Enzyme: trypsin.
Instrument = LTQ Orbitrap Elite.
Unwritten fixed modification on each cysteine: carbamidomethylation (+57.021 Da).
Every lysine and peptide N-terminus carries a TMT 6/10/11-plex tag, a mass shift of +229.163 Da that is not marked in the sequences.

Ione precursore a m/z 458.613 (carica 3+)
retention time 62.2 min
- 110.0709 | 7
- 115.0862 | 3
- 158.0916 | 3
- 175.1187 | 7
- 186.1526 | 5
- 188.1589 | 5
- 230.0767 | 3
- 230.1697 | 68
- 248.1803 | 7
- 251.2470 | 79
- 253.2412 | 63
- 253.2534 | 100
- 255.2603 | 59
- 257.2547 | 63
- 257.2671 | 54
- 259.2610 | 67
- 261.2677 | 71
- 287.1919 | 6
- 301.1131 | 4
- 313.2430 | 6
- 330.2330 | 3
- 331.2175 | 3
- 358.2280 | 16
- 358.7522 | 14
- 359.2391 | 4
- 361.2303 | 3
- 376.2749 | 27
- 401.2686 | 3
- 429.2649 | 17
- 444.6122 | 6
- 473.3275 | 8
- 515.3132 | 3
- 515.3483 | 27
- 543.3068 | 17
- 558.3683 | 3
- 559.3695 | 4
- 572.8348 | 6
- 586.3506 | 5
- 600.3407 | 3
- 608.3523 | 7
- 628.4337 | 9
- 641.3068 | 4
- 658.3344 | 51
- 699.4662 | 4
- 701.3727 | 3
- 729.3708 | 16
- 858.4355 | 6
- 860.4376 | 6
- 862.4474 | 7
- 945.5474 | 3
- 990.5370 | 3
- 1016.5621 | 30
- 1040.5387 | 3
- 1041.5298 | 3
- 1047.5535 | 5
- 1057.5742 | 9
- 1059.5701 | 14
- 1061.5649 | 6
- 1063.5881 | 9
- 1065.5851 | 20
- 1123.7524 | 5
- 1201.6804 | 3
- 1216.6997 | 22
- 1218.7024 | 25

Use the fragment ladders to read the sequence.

Charge 3+ and m/z 458.613 put the neutral mass of the precursor at 1372.817 Da.

b series, read from the N-terminus, beginning at a proton (1.007):
b1 287.1919: +286.1846 = G with the terminal +229.16
b2 358.2280: +71.0361 = A
b3 429.2649: +71.0369 = A
b4 543.3068: +114.0419 = N
b5 658.3344: +115.0276 = D
b6 729.3708: +71.0364 = A
Spacing between the final b ion and MH+ minus water: 626.44 = residues not identified by this step

The steps fix GAANDA{626.44}, where a mass stands for residues that they leave open.

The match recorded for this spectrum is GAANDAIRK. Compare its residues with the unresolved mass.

Gap 626.44 -> IRK[TMT6plex] (626.443)
Its calculated mass is 1372.819 Da, and the precursor gives 1372.817.

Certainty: 99%
Labelled peaks:
ion	m/z
whole tag	230.1697
b1	287.1919
a2	330.2330
b2	358.2280
y4 2+	358.7522
y1	376.2749
a3	401.2686
b3	429.2649
a4	515.3132
y2-NH3	515.3483
b4	543.3068
y3-NH3	628.4337
b5-NH3	641.3068
b5	658.3344
y4-NH3	699.4662
a6	701.3727
b6	729.3708